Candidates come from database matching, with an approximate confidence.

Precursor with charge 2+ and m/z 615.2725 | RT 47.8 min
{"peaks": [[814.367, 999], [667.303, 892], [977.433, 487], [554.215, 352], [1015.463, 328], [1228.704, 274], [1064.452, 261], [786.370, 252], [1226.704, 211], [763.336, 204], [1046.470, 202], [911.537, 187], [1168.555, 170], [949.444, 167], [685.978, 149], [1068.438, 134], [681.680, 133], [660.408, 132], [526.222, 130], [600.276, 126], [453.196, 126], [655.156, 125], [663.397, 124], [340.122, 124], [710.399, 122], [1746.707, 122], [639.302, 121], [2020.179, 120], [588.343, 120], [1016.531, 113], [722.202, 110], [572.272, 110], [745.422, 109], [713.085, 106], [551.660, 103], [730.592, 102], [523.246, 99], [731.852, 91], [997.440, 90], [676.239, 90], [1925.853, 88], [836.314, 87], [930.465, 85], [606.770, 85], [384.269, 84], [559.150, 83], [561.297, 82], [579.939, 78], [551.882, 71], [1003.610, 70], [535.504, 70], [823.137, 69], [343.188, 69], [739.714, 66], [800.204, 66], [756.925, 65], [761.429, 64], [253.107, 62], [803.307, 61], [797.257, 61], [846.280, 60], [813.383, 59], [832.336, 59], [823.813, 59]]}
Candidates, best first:
1) DVSDHLFYSF [99%]
PTMs: none
Formula: C58H76N12O18
Calculated monoisotopic mass: 1228.5401 Da
Mass error: -7.8 ppm
Matched intensity: 47%
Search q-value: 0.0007
Residues whose order the peaks leave open: D1-V2, S3-D4
Ion assignments: 813.383 y6, 1015.463 y8, 554.215 b5, 667.303 b6, 814.367 b7, 977.433 b8, 1064.452 b9, 997.440 y8-H2O, 1046.470 b9-H2O, 526.222 a5, 639.302 a6, 786.370 a7, 949.444 a8, 606.770 precursor-NH3^2+, 340.122 internal SDH

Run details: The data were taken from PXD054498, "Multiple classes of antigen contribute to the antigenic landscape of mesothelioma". The sample comes from Homo sapiens. The sample: material: pleural effusion cells; clinical group: epithelioid malignant pleural mesothelioma; extract: HLA class I peptides (W6/32 immunoprecipitation). No protease digestion was performed before the peptides were measured. Measurements were performed with Bruker Daltonics timsTOF series as the instrument.